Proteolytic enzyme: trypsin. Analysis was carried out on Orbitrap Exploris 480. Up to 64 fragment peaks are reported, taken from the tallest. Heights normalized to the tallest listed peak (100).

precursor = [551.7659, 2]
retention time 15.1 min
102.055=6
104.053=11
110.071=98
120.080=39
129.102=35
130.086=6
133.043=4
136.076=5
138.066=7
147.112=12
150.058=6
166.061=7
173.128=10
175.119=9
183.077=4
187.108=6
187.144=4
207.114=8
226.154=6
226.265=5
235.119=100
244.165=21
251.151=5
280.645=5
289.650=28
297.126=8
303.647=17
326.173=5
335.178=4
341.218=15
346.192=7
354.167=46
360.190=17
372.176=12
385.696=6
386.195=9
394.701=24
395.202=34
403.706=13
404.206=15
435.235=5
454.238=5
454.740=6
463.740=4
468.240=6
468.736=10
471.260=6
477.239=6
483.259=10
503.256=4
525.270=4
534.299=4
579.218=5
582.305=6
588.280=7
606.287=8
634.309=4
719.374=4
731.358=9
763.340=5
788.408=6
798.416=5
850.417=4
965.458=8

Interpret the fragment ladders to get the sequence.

Precursor (2+) at m/z 551.7659: neutral mass 1101.517 Da.

The y series is read from the C-terminus and starts from water plus a proton (19.018):
y1 150.058: +131.040 = M
y2 297.126: +147.068 = F
y? 634.309: +337.183 = a stretch that the mass alone does not identify
y? 731.358: +97.049 = P
y? 965.458: +234.100 = a gap consistent with A + Y, or F + S, or H + P
Going from the last y ion to the whole peptide (MH+): 137.07 = H

Beginning at a proton (1.007), read the b ions from the N-terminus:
b2 235.119: +234.112 = a gap consistent with A + Y, or F + S, or H + P
b3 372.176: +137.057 = H
b5 606.287: +234.111 = a gap consistent with A + Y, or F + S, or H + P
b6 719.374: +113.087 = L/I
How far from the last b ion to MH+ minus water? 365.14 = a stretch that the mass alone does not identify

From b 235.119, y 965.458 and the neutral mass: 97.05 = P
From b 606.287, y 634.309 and the neutral mass: 137.06 = H
From b 719.374, y 297.126 and the neutral mass: 87.03 = S

The match is HPHPHLSFM (calculated mass 1101.518 Da). The mass differences alone cannot distinguish L from I.

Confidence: confident, 99%
Ion assignments:
150.058 y1+ +M
297.126 y2+ +F
634.309 y5+ +HLS
731.358 y6+ +P
965.458 y8+ +PH
235.119 b2+ +HP
372.176 b3+ +H
606.287 b5+ +PH
303.647 b5++
719.374 b6+ +L
360.190 b6++
403.706 b7++ +S
477.239 b8++ +F
354.167 b3-H2O+
588.280 b5-H2O+
394.701 b7-H2O++
468.240 b8-H2O++
251.151 HL internal
435.235 PHLS internal
582.305 PHLSF internal
104.053 imm(M)
110.071 imm(H)
120.080 imm(F)